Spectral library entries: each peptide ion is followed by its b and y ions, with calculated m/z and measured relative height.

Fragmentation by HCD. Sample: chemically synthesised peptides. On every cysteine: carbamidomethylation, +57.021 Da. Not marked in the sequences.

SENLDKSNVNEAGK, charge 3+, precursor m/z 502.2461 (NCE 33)
147.113 140 y1
204.134 410 y2
217.082 909 b2
275.171 420 y3
309.166 20 y6^2+
331.125 170 b3
344.169 10 b6^2+
404.214 160 y4
473.751 280 y9^2+
518.257 500 y5
531.265 460 y10^2+
559.236 20 b5
587.807 340 y11^2+
617.325 160 y6
644.828 999 y12^2+
709.350 60 y13^2+
731.368 150 y7
774.363 20 b7
818.400 420 y8
888.406 50 b8
946.495 100 y9
1061.522 180 y10

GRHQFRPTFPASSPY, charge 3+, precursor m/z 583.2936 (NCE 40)
182.081 50 y1
214.130 100 b2
279.134 999 y2
351.189 30 b3
366.166 40 y3
391.712 50 b6^2+
479.247 20 b4
490.762 70 b8^2+
564.297 250 b9^2+
612.823 60 b10^2+
626.316 30 b5
648.341 110 b11^2+
691.857 70 b12^2+
735.373 40 b13^2+
782.417 20 b6

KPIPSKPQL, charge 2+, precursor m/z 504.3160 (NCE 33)
132.102 10 y1
226.155 150 b2
260.160 30 y2
335.200 110 y6^2+
339.239 390 b3
357.213 579 y3
374.739 10 b7^2+
436.292 20 b4
438.769 30 b8^2+
440.269 30 y8^2+
485.308 80 y4
523.324 80 b5
572.340 40 y5
669.393 999 y6
782.477 150 y7
879.530 210 y8

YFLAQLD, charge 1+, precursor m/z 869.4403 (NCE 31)
134.045 140 y1
247.129 110 y2
311.139 999 b2
375.187 80 y3
424.223 500 b3
446.225 20 y4
495.260 200 b4
736.403 30 b6

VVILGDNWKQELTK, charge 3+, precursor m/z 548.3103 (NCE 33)
147.113 160 y1
199.144 669 b2
248.160 260 y2
312.228 110 b3
361.245 100 y3
466.764 30 y7^2+
490.287 70 y4
523.785 140 y8^2+
581.299 90 y9^2+
609.809 789 y10^2+
618.346 150 y5
666.351 999 y11^2+
722.893 709 y12^2+
746.441 170 y6
772.428 90 y13^2+
932.520 70 y7
1046.563 60 y8
1161.590 20 y9
1218.611 240 y10
1331.695 50 y11

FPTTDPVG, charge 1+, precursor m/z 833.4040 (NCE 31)
245.128 230 b2
272.160 490 y3
346.176 80 b3
387.187 110 y4
562.251 999 b5
686.336 140 y7
758.372 90 b7

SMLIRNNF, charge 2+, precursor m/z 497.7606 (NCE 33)
166.086 70 y1
219.080 350 b2
332.164 80 b3
550.273 250 y4
601.349 20 b5
663.357 539 y5
715.392 40 b6
776.441 999 y6
829.435 70 b7
907.482 30 y7

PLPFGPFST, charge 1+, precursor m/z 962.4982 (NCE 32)
211.144 190 b2
308.197 40 b3
451.219 230 y4
455.265 60 b4
508.240 290 y5
512.287 120 b5
655.309 80 y6
752.361 999 y7
865.445 100 y8

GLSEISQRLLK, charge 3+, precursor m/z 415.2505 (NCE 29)
147.113 350 y1
171.113 210 b2
187.144 20 y3^2+
258.145 60 b3
260.197 110 y2
372.740 70 y6^2+
429.282 280 y7^2+
493.803 110 y8^2+
529.382 50 y4
537.319 999 y9^2+
657.441 80 y5
744.473 400 y6
857.557 210 y7